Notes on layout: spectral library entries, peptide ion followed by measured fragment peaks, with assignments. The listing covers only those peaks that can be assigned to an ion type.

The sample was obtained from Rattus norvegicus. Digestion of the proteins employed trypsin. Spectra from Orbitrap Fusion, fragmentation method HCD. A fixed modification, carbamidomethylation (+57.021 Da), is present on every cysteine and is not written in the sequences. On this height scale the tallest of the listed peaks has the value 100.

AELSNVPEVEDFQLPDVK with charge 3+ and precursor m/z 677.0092
(120.081;68) <F immonium>
(129.102;16) <y1-H2O>
(130.086;15) <y1-NH3>
(147.113;23) <y1>
(173.092;31) <a2>
(183.079;19) <b2-H2O>
(201.086;38) <b2>
(246.181;32) <y2>
(315.169;16) <int. LSN>
(326.172;16) <int. VPE>
(458.260;100) <y4>
(515.248;16) <b5>
(570.237;34) <int. PEVED>
(571.346;41) <y5>
(597.291;21) <b6-NH3>
(614.312;63) <b6>
(682.370;17) <y6-NH3>
(708.355;39) <y12++>
(840.403;16) <b8>
(846.467;20) <y7>
(961.498;31) <y8>
(1090.543;47) <y9>
(1189.618;18) <y10>
(1415.709;15) <y12>
Chance of being right: 0.99

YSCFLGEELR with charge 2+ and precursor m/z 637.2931
(120.081;41) <F immonium>
(133.043;34) <C(cam) immonium>
(136.076;71) <Y immonium>
(175.119;11) <y1>
(223.108;26) <a2>
(248.071;10) <int. SC>
(280.111;17) <int. CF-CO>
(288.203;14) <y2>
(308.106;12) <int. CF>
(393.122;28) <b3-H2O>
(411.132;11) <b3>
(417.245;9) <y3>
(421.190;5) <int. CFL>
(503.739;4) <y8-NH3++>
(512.254;5) <y8++>
(546.288;9) <y4>
(603.309;100) <y5>
(716.394;73) <y6>
(863.461;63) <y7>
(1023.492;44) <y8>
(1092.506;4) <y9-H2O>
(1110.525;33) <y9>
Chance of being right: 0.90

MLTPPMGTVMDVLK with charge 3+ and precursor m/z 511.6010
(129.102;14) <y1-H2O>
(130.087;9) <y1-NH3>
(147.113;27) <y1>
(171.113;30) <int. TP-CO>
(181.097;6) <int. TP-H2O>
(199.108;17) <int. TP>
(201.105;4) <int. PM-CO>
(215.140;6) <int. LT>
(217.137;100) <a2>
(229.101;4) <int. PM>
(245.132;32) <b2>
(247.075;8) <int. MD>
(260.197;26) <y2>
(326.154;13) <int. PPM>
(346.182;8) <b3>
(352.705;5) <y6++>
(359.265;15) <y3>
(383.176;10) <int. PPMG>
(422.734;7) <y8-H2O++>
(425.222;5) <b4-H2O>
(427.200;5) <int. TPPM>
(443.231;9) <b4>
(445.210;5) <int. VMDV>
(459.227;5) <int. MDVL>
(474.292;25) <y4>
(484.222;8) <int. PPMGT>
(522.277;11) <b5-H2O>
(536.781;27) <y10-H2O++>
(540.285;40) <b5>
(545.785;8) <y10++>
(585.306;69) <y11-H2O++>
(594.311;28) <y11++>
(605.332;90) <y5>
(704.401;51) <y6>
(710.338;6) <b7-H2O>
(728.343;13) <b7>
(805.449;14) <y7>
(844.460;16) <y8-H2O>
(862.469;63) <y8>
(975.504;11) <y9-H2O>
(993.509;12) <y9>
(1072.554;35) <y10-H2O>
(1090.567;13) <y10>
Chance of being right: 0.99